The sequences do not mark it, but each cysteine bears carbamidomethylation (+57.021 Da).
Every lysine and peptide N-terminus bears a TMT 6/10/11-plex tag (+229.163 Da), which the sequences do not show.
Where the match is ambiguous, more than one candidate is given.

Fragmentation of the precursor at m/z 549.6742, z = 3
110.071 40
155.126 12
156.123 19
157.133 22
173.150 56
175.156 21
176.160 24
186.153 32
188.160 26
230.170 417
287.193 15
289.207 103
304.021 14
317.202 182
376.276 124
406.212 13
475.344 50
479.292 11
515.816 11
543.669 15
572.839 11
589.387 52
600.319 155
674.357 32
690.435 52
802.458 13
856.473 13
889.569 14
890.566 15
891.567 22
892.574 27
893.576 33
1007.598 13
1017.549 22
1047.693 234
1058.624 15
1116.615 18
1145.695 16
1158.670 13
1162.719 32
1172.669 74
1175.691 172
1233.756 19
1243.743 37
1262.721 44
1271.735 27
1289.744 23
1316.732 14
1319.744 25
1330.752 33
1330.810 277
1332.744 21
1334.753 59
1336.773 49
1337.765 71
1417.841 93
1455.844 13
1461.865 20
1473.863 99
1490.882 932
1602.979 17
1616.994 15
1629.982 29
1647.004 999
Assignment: SPADKTNVK
Probability: 99%
Alternative assignments: none found
Modified residues: only the fixed ones | Calculated monoisotopic mass: 1645.9972 Da | Cleavages seen: 8 of 8 | From protein: Hemoglobin subunit alpha (HBA1, P69905) | Protein positions: 4-12 | Species: Homo sapiens | Neutral mass: 1646.001 Da | Termini: one end was not made by the enzyme
Assignments:
110.071 40 ?
155.126 12 ?
156.123 19 ?
157.133 22 ?
173.150 56 ?
175.156 21 ?
176.160 24 ?
186.153 32 ?
188.160 26 ?
230.170 417 intact tag
287.193 15 ?
289.207 103 a1
304.021 14 ?
317.202 182 b1
376.276 124 y1
406.212 13 ?
475.344 50 y2
479.292 11 b5++
515.816 11 ?
543.669 15 parent-H2O+++
572.839 11 ?
589.387 52 y3
600.319 155 b4
674.357 32 ?
690.435 52 y4
802.458 13 ?
856.473 13 internal-PADKTN
889.569 14 ?
890.566 15 ?
891.567 22 ?
892.574 27 ?
893.576 33 ?
1007.598 13 ?
1017.549 22 ?
1047.693 234 y5
1058.624 15 b6
1116.615 18 ?
1145.695 16 y6-NH3
1158.670 13 ?
1162.719 32 y6
1172.669 74 b7
1175.691 172 ?
1233.756 19 y7
1243.743 37 a8
1262.721 44 ?
1271.735 27 b8
1289.744 23 ?
1316.732 14 ?
1319.744 25 ?
1330.752 33 ?
1330.810 277 y8
1332.744 21 ?
1334.753 59 ?
1336.773 49 ?
1337.765 71 ?
1417.841 93 ?
1455.844 13 ?
1461.865 20 ?
1473.863 99 ?
1490.882 932 ?
1602.979 17 ?
1616.994 15 ?
1629.982 29 ?
1647.004 999 parent

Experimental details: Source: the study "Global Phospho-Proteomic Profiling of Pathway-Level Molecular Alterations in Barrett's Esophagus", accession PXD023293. Source species: Homo sapiens. Experimental condition: material: esophageal biopsy; multiplexed: Barrett's esophagus, paired adjacent normal and non-Barrett's control biopsies. Cleaved with trypsin. What were the spectra measured on? Q Exactive HF-X. Peaks come from MaxQuant's processed lists, in which most multiply charged fragments are given as 1+.